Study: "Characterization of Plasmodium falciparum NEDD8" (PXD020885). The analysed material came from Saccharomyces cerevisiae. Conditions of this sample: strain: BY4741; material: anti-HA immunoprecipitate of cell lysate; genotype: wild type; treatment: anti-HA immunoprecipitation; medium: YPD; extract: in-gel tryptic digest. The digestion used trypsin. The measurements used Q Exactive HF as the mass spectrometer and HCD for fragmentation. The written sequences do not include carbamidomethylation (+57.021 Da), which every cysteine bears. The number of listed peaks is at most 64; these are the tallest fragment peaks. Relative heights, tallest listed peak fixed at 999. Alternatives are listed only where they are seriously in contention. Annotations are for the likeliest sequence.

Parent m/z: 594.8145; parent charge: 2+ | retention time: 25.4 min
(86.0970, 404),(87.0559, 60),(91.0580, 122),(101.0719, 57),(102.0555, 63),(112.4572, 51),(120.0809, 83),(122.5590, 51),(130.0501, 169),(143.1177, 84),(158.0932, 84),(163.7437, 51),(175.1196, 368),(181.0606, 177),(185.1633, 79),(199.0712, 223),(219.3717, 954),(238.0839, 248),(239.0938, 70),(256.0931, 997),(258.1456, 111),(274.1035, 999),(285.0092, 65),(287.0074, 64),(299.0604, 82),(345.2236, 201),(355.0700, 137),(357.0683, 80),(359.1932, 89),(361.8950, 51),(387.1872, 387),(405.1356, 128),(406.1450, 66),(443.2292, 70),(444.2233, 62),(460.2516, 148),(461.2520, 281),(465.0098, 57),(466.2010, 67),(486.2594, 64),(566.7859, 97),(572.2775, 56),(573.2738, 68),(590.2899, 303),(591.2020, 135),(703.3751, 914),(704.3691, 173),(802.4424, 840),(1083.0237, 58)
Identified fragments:
b3 274.10
b3-H2O 256.09
y6 703.38
y7 802.44
Imm-L/I 86.10
b4 387.19
y1 175.12
y5 590.29
y4 461.25
b2-H2O 199.07
b1 130.05
internal SGL 258.15
a4 359.19
y1-NH3 158.09
b5 486.26
a1 102.06
y4-NH3 444.22
Imm-N 87.06
y5-H2O 572.28
Candidate: [Acetyl]-SSGLVLENTAR
Estimated probability: 0.99
Modified residues: acetylation on the N-terminus
Calculated monoisotopic mass: 1187.6146 Da
Cleavages seen: 7 of 10
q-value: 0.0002
Species: Saccharomyces cerevisiae
Order taken from the database: S2-G3, N8-A10